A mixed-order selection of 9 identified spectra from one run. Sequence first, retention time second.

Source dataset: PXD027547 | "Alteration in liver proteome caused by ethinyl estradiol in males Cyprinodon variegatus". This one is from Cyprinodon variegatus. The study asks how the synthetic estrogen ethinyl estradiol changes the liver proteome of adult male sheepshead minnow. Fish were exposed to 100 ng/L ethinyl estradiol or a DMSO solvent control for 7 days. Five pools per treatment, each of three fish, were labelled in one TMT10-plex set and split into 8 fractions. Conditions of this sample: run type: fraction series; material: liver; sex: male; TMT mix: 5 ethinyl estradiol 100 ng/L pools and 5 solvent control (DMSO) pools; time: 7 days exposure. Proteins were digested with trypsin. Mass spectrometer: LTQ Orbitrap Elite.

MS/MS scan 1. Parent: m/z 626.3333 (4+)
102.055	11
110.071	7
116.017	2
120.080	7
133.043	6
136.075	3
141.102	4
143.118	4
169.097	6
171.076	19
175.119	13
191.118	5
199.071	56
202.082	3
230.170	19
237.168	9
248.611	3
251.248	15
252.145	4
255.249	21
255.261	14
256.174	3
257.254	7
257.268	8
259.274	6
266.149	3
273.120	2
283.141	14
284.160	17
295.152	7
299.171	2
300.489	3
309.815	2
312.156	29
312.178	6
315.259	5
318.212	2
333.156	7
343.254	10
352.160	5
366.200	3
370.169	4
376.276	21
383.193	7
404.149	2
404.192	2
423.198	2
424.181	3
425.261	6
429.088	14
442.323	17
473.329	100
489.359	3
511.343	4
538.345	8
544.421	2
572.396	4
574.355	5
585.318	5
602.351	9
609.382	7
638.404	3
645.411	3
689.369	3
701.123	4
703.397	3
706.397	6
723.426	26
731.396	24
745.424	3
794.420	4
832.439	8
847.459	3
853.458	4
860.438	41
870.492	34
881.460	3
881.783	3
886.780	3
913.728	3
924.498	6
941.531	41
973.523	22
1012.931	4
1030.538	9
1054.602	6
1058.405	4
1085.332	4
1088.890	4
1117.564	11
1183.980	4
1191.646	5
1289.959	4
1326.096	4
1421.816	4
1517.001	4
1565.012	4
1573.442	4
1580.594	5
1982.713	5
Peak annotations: 376.276 y1, 473.329 y2, 237.168 y2 2+, 572.396 y3, 343.254 b1, 442.323 b2, 602.351 b3, 731.396 b4, 860.438 b5, 973.523 b6, 1030.538 b7, 315.259 a1, 574.355 a3, 703.397 a4, 832.439 a5, 273.120 internal ANS, 283.141 internal PAN, 370.169 internal SPAN, 102.055 immonium E, 133.043 immonium C(cam), 230.170 intact tag
What it could be:
#1 (+229.16)-IVC(+57.02)EELGSPANSAVNC(+57.02)VPK(+229.16) 99%
tR = 121.7 min

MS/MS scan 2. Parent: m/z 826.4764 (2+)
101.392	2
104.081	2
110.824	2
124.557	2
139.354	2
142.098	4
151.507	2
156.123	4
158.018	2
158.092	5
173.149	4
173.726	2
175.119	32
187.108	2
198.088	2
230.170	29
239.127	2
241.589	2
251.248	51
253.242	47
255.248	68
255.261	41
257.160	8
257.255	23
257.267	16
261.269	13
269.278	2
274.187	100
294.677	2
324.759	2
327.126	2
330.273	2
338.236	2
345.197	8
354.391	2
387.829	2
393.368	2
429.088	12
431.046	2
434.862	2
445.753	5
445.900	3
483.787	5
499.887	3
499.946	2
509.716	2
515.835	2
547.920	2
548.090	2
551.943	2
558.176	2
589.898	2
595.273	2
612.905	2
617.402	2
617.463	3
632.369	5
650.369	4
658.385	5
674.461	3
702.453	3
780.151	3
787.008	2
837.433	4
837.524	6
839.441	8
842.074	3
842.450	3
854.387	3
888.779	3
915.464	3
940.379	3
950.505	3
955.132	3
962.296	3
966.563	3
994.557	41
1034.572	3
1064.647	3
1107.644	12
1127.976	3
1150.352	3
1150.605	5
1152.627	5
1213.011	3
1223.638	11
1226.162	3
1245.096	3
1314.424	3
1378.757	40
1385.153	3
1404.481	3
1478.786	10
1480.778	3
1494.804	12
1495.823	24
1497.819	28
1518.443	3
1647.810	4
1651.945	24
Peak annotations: 175.119 y1, 274.187 y2, 658.385 y6, 345.197 b1, 702.453 b2, 994.557 b4, 1107.644 b5, 632.369 b7 2+, 1378.757 b8, 158.092 y1-NH3, 257.160 y2-NH3, 674.461 a2, 837.524 a3, 966.563 a4, 1651.945 prec, 650.369 internal K(+229.16)YE, 230.170 intact tag
What it could be:
#1 (+229.16)-DK(+229.16)YEIVGDVR 99%
tR = 88.6 min

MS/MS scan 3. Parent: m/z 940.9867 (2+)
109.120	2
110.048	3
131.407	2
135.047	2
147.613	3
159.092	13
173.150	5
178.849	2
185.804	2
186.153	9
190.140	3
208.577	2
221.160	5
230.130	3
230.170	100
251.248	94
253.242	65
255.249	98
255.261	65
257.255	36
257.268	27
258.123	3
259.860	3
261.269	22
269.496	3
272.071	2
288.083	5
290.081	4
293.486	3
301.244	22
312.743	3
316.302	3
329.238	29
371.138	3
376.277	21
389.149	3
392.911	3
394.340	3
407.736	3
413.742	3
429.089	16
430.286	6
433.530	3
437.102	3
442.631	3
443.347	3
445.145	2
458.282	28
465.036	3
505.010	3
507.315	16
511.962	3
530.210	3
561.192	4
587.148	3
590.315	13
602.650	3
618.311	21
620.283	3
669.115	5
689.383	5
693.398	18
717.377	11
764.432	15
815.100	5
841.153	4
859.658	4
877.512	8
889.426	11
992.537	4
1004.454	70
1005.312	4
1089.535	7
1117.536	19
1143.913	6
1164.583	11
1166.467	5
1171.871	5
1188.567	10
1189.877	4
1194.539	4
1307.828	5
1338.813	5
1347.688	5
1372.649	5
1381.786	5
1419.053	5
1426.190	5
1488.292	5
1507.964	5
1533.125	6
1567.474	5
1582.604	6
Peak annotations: 376.277 y1, 507.315 y2, 693.398 y3, 764.432 y4, 877.512 y5, 992.537 y6, 1164.583 y8, 329.238 b1, 458.282 b2, 618.311 b3, 717.377 b4, 889.426 b6, 1004.454 b7, 1117.536 b8, 1188.567 b9, 301.244 a1, 430.286 a2, 590.315 a3, 689.383 a4, 1089.535 a8, 288.083 internal GDD, 371.138 internal EC(+57.02)V-H2O, 389.149 internal EC(+57.02)V, 159.092 immonium W, 230.170 intact tag
What it could be:
#1 (+229.16)-VEC(+57.02)VGDDIAWMK(+229.16) 99%
tR = 142.8 min

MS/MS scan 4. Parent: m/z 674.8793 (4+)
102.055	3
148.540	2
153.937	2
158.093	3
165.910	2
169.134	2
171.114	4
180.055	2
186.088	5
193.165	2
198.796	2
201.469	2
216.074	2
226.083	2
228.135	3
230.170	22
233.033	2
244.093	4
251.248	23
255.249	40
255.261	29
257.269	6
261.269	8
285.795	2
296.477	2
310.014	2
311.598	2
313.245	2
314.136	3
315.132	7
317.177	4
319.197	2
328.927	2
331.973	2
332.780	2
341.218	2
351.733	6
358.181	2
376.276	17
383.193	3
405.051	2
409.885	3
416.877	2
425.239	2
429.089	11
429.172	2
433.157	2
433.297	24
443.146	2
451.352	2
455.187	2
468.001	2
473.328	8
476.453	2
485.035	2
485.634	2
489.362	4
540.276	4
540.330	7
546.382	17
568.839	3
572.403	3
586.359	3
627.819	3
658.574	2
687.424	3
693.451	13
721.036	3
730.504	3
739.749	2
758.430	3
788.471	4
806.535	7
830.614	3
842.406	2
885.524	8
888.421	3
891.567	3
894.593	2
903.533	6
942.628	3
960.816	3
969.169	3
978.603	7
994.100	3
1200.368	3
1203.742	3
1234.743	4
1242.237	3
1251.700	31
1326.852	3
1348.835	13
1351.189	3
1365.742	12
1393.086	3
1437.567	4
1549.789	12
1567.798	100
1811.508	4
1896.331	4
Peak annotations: 376.276 y1, 489.362 y2, 903.533 y6, 351.733 b2 2+, 978.603 b4, 540.330 b5 2+, 568.839 b6 2+, 1251.700 b7, 1365.742 b8, 1567.798 b10, 572.403 y3-H2O, 687.424 y4-H2O, 788.471 y5-H2O, 885.524 y6-H2O, 1549.789 b10-H2O, 314.136 internal PTD, 230.170 intact tag
What it could be:
#1 (+229.16)-K(+229.16)DYLTGDNSDIIPTDTIK(+229.16) 99%
tR = 126.2 min

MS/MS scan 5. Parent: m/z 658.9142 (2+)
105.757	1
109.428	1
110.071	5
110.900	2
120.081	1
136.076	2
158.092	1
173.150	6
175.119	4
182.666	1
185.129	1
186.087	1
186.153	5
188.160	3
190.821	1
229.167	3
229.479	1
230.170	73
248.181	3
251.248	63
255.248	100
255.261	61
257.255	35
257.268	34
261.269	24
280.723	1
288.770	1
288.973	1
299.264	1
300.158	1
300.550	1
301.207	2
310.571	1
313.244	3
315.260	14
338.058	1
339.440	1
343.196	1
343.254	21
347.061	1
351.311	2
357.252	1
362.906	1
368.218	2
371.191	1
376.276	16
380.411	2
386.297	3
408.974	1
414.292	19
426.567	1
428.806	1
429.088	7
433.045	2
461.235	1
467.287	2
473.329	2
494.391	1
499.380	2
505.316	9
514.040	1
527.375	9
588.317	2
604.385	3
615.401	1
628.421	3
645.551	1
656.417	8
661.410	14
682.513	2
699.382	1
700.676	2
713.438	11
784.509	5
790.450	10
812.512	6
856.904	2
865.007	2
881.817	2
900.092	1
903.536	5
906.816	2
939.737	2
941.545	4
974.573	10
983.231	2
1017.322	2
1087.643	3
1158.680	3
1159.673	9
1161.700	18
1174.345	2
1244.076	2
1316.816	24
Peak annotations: 376.276 y1, 505.316 y2, 604.385 y3, 661.410 y4, 790.450 y5, 903.536 y6, 974.573 y7, 343.254 b1, 414.292 b2, 527.375 b3, 656.417 b4, 713.438 b5, 812.512 b6, 941.545 b7, 315.260 a1, 386.297 a2, 499.380 a3, 628.421 a4, 784.509 a6, 1316.816 prec, 300.158 internal LEG, 371.191 internal ALEG, 230.170 intact tag
What it could be:
#1 (+229.16)-LALEGVEK(+229.16) 99%
tR = 107.4 min

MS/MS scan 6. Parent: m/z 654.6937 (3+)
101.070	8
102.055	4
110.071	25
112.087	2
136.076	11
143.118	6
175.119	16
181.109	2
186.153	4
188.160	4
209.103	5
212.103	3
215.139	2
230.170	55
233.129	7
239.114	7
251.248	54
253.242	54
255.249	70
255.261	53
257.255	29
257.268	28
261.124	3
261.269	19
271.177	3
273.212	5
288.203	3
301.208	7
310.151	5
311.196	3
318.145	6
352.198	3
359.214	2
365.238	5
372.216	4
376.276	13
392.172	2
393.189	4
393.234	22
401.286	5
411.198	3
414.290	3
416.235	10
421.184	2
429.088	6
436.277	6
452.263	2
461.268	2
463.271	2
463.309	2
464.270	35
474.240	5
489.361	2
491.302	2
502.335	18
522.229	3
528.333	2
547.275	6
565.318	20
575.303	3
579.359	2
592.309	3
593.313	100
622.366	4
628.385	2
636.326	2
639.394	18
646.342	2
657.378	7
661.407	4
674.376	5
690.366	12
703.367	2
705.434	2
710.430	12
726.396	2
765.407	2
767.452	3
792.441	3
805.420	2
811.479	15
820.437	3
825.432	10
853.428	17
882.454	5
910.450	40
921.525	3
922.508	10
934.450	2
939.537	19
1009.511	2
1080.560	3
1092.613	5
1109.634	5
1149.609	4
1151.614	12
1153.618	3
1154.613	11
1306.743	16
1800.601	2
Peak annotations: 175.119 y1, 288.203 y2, 401.286 y3, 502.335 y4, 639.394 y5, 710.430 y6, 811.479 y7, 939.537 y8, 1109.634 y10, 393.234 b1, 464.270 b2, 593.313 b3, 690.366 b4, 853.428 b5, 910.450 b6, 271.177 y2-NH3, 622.366 y5-NH3, 311.196 y5-H2O 2+, 921.525 y8-H2O, 922.508 y8-NH3, 461.268 y8-H2O 2+, 1092.613 y10-NH3, 575.303 b3-H2O, 365.238 a1, 436.277 a2, 565.318 a3, 825.432 a5, 882.454 a6, 181.109 internal AH-CO, 209.103 internal AH, 215.139 internal TL, 233.129 internal PY-CO, 239.114 internal HT, 261.124 internal PY, 310.151 internal TAH, 318.145 internal PYG, 352.198 internal HTL, 411.198 internal TAHT, 101.070 immonium Q, 102.055 immonium E, 110.071 immonium H, 112.087 immonium R-NH3, 136.076 immonium Y, 230.170 intact tag
What it could be:
#1 (+229.16)-YAEPYGIQTAHTLIR 99%
tR = 102.8 min

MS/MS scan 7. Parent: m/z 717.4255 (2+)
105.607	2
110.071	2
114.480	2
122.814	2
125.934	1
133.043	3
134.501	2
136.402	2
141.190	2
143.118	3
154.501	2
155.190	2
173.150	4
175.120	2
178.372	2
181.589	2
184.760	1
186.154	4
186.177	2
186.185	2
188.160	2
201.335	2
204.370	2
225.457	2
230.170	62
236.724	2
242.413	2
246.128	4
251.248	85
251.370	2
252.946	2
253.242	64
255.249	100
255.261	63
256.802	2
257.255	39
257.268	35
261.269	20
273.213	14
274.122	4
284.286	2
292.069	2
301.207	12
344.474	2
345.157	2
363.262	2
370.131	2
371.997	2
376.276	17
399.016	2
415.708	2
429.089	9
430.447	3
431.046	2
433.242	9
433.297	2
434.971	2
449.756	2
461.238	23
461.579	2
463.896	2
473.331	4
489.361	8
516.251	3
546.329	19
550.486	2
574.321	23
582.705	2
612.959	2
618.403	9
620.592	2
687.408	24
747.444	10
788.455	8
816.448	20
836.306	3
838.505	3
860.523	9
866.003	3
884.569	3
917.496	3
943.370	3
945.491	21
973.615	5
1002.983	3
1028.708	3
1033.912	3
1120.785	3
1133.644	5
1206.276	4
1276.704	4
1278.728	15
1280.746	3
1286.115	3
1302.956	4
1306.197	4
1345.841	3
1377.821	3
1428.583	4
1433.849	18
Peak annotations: 376.276 y1, 489.361 y2, 618.403 y3, 747.444 y4, 860.523 y5, 973.615 y6, 1133.644 y7, 301.207 b1, 461.238 b2, 574.321 b3, 687.408 b4, 816.448 b5, 945.491 b6, 273.213 a1, 433.242 a2, 546.329 a3, 788.455 a5, 917.496 a6, 1433.849 prec, 516.251 internal C(+57.02)LLE, 133.043 immonium C(cam), 230.170 intact tag
What it could be:
#1 (+229.16)-AC(+57.02)LLEEIK(+229.16) 99%
tR = 124.6 min

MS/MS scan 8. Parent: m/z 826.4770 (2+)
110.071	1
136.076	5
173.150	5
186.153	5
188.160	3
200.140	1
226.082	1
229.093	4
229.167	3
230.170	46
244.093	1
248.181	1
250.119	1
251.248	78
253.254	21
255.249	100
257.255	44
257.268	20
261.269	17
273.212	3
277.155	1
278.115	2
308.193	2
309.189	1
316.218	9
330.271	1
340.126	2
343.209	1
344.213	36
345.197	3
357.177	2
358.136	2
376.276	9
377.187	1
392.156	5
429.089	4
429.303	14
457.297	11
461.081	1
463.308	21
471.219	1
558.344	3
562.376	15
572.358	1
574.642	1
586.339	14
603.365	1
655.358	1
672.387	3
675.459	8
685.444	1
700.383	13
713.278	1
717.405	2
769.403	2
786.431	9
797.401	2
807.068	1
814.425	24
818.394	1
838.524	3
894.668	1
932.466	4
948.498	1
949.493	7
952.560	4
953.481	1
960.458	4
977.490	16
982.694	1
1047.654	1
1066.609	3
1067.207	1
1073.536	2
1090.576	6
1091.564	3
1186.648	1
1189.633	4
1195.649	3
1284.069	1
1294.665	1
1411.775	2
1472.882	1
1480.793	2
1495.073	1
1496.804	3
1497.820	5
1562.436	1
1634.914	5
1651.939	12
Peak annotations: 376.276 y1, 463.308 y2, 562.376 y3, 675.459 y4, 838.524 y5, 952.560 y6, 1066.609 y7, 1195.649 y8, 344.213 b1, 457.297 b2, 586.339 b3, 700.383 b4, 814.425 b5, 977.490 b6, 1090.576 b7, 1189.633 b8, 797.401 b5-NH3, 960.458 b6-NH3, 1073.536 b7-NH3, 316.218 a1, 429.303 a2, 558.344 a3, 672.387 a4, 786.431 a5, 949.493 a6, 1651.939 prec, 340.126 internal ENN-H2O, 357.177 internal IEN, 358.136 internal ENN, 392.156 internal NNY, 471.219 internal IENN, 136.076 immonium Y, 230.170 intact tag
What it could be:
#1 (+229.16)-NIENNYIVSK(+229.16) 99%
tR = 99.5 min

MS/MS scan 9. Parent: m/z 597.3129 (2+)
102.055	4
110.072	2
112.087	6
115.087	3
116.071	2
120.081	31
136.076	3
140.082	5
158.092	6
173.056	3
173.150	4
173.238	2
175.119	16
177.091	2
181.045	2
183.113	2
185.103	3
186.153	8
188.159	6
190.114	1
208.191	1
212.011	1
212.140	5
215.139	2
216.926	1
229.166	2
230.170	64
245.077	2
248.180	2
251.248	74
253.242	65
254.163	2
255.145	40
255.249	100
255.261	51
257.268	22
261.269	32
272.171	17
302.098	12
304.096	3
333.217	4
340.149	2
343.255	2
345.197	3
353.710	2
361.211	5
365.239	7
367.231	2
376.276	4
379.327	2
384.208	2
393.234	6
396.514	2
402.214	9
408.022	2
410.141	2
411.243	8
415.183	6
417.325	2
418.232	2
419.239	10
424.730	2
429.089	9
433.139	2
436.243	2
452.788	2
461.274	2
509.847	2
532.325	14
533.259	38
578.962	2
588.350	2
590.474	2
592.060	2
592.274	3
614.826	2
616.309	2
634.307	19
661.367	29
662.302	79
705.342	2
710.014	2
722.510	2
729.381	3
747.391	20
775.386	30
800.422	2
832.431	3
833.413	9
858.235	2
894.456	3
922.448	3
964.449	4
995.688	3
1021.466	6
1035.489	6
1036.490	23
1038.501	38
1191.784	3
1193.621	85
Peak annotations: 175.119 y1, 272.171 y2, 419.239 y3, 532.325 y4, 661.367 y5, 833.413 y7, 361.211 b1, 418.232 b2, 533.259 b3, 662.302 b4, 775.386 b5, 922.448 b6, 158.092 y1-NH3, 254.163 y2-H2O, 255.145 y2-NH3, 402.214 y3-NH3, 333.217 a1, 634.307 a4, 747.391 a5, 894.456 a6, 1193.621 prec, 302.098 internal GDE, 415.183 internal GDEL, 102.055 immonium E, 112.087 immonium R-NH3, 120.081 immonium F, 230.170 intact tag
What it could be:
#1 (+229.16)-MGDELFPR 99%
tR = 111.0 min